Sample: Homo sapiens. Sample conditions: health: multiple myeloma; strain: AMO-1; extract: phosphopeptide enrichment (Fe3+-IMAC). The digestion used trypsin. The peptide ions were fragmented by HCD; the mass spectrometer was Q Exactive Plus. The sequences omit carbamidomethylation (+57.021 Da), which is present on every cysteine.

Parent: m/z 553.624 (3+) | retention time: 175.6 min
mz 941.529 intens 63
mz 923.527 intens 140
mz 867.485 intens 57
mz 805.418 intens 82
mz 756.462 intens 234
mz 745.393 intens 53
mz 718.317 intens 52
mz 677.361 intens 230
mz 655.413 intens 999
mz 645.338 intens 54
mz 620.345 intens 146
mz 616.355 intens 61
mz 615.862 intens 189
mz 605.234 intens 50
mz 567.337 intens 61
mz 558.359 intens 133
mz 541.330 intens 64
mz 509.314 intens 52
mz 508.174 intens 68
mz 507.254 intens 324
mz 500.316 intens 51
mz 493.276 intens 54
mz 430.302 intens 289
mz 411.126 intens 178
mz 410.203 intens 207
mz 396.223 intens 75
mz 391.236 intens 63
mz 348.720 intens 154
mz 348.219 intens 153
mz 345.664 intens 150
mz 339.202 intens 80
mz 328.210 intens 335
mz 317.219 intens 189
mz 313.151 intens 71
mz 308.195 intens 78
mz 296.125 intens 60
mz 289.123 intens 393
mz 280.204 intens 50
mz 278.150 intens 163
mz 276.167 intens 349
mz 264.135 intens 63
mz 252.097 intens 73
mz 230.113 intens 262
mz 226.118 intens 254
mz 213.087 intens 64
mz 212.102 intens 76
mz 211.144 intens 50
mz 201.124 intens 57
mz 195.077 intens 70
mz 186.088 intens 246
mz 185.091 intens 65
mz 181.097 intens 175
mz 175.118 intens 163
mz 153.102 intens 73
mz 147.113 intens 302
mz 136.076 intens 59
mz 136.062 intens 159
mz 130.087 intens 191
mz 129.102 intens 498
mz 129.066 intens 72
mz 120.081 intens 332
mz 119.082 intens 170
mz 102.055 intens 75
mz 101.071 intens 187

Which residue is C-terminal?
K (lysine).

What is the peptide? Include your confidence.
TQT[Phospho]PPLGQTPQLGLK
Confidence: secure
Could also be: none

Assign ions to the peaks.
m/z 147.11: y1+
m/z 317.22: y3+
m/z 430.30: y4+
m/z 558.36: y5+
m/z 655.41: y6+
m/z 328.21: y6++
m/z 756.46: y7+
m/z 230.11: b2+
m/z 411.13: b3+
m/z 605.23: b5+
m/z 718.32: b6+
m/z 129.10: y1-H2O+
m/z 130.09: y1-NH3+
m/z 541.33: y5-NH3+
m/z 867.49: y8-NH3+
m/z 923.53: y9-H2O+
m/z 567.34: y11-H2O++
m/z 615.86: y12-H2O++
m/z 616.36: y12-NH3++
m/z 212.10: b2-H2O+
m/z 213.09: b2-NH3+
m/z 313.15: b3-H3PO4+
m/z 410.20: b4-H3PO4+
m/z 507.25: b5-H3PO4+
m/z 620.35: b6-H3PO4+
m/z 677.36: b7-H3PO4+
m/z 805.42: b8-H3PO4+
m/z 186.09: internal GQ
m/z 211.14: internal PL
m/z 226.12: internal PQ
m/z 308.20: internal PPL
m/z 339.20: internal PQL
m/z 396.22: internal PLGQ
m/z 493.28: internal PPLGQ
m/z 101.07: imm. Q

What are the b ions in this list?
b2, b3, b5 and b6.

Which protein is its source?
Eukaryotic translation initiation factor 4 gamma 2 (EIF4G2, P78344), residues 506 to 520.

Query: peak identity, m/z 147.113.
The ion y1+ gives the peak at m/z 147.113; it corresponds to the last residue (K), charge 1+.